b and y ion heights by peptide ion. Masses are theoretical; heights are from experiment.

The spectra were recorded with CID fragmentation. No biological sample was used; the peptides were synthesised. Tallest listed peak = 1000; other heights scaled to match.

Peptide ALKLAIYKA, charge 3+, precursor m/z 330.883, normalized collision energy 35
```text
1) 157.115 : 220 <b3^2>
2) 185.128 : 150 <b2>
3) 191.110 : 50 <y3^2>
4) 218.150 : 30 <y2>
5) 247.652 : 340 <y4^2>
6) 249.176 : 170 <b5^2>
7) 283.171 : 140 <y5^2>
8) 305.718 : 260 <b6^2>
9) 313.223 : 50 <b3>
10) 339.713 : 10 <y6^2>
11) 381.213 : 1000 <y3>
12) 403.760 : 890 <y7^2>
13) 426.307 : 60 <b4>
14) 460.302 : 530 <y8^2>
15) 494.297 : 250 <y4>
16) 497.345 : 530 <b5>
17) 565.334 : 20 <y5>
18) 610.429 : 20 <b6>
19) 678.419 : 10 <y6>
```

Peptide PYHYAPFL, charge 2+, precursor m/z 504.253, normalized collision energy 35
```text
1) 279.170 : 110 <y2>
2) 316.645 : 20 <b5^2>
3) 365.171 : 320 <b6^2>
4) 376.223 : 680 <y3>
5) 398.182 : 80 <b3>
6) 438.706 : 1000 <b7^2>
7) 447.260 : 200 <y4>
8) 561.246 : 150 <b4>
9) 610.324 : 30 <y5>
10) 632.283 : 780 <b5>
11) 729.336 : 130 <b6>
12) 747.382 : 20 <y6>
13) 876.404 : 490 <b7>
```

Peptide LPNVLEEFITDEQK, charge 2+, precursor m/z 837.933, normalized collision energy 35
```text
1) 275.171 : 50 <y2>
2) 325.187 : 60 <b3>
3) 404.214 : 90 <y3>
4) 424.255 : 300 <b4>
5) 519.241 : 210 <y4>
6) 537.340 : 160 <b5>
7) 620.289 : 550 <y5>
8) 666.382 : 190 <b6>
9) 732.864 : 160 <y12^2>
10) 733.373 : 380 <y6>
11) 781.391 : 680 <y13^2>
12) 795.425 : 180 <b7>
13) 880.441 : 490 <y7>
14) 942.493 : 250 <b8>
15) 1009.484 : 570 <y8>
16) 1055.577 : 240 <b9>
17) 1138.526 : 1000 <y9>
18) 1156.625 : 60 <b10>
19) 1251.610 : 990 <y10>
20) 1271.652 : 140 <b11>
21) 1350.679 : 160 <y11>
22) 1400.694 : 60 <b12>
23) 1464.722 : 180 <y12>
24) 1528.753 : 40 <b13>
```

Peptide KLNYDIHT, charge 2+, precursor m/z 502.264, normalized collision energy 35
```text
1) 242.186 : 170 <b2>
2) 243.121 : 190 <y4^2>
3) 257.124 : 90 <y2>
4) 260.150 : 130 <b4^2>
5) 356.229 : 30 <b3>
6) 370.208 : 470 <y3>
7) 374.205 : 20 <b6^2>
8) 381.674 : 60 <y6^2>
9) 438.217 : 90 <y7^2>
10) 442.735 : 740 <b7^2>
11) 485.235 : 1000 <y4>
12) 519.293 : 40 <b4>
13) 634.320 : 770 <b5>
14) 648.299 : 50 <y5>
15) 747.404 : 310 <b6>
16) 762.342 : 150 <y6>
17) 875.426 : 200 <y7>
18) 884.462 : 10 <b7>
```